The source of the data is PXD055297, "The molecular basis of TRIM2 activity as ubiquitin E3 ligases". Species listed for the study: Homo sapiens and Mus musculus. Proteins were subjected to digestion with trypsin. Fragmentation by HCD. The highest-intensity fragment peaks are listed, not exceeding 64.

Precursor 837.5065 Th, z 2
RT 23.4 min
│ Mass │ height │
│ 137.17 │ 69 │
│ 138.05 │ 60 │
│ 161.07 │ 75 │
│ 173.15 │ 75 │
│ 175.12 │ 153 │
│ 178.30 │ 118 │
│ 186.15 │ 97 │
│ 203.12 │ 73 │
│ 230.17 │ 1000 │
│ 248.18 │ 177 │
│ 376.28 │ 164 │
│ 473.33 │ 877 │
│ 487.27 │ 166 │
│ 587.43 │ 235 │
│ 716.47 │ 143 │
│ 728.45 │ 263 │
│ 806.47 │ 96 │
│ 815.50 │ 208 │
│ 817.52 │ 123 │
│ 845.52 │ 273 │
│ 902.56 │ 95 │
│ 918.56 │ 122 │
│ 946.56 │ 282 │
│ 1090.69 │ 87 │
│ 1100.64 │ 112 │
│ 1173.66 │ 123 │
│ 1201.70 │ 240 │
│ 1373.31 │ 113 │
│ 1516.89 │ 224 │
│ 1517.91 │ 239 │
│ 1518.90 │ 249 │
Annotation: 230.17 [tag ion], 376.28 [y1], 473.33 [y2], 587.43 [b1], 716.47 [b2], 728.45 [y5], 817.52 [a3], 845.52 [b3], 918.56 [a4], 946.56 [b4], 1100.64 [b6], 1201.70 [b7]
Ranked matches:
1. [TMT6plex]-K[TMT6plex]EETPGTPK[TMT6plex] (confidence 99%)
Modified residues: a TMT 6/10/11-plex tag on the N-terminus, a TMT 6/10/11-plex tag on K1 and a TMT 6/10/11-plex tag on K9
Molecular formula: C66[13C]12H131N14[15N]3O22
Precursor mass error: +1.0 ppm
Share of listed intensity explained: 61%
Bonds covered: 7 of 8
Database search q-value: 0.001
Neutral mass: 1672.998 Da
Residues whose order the peaks leave open: P5-G6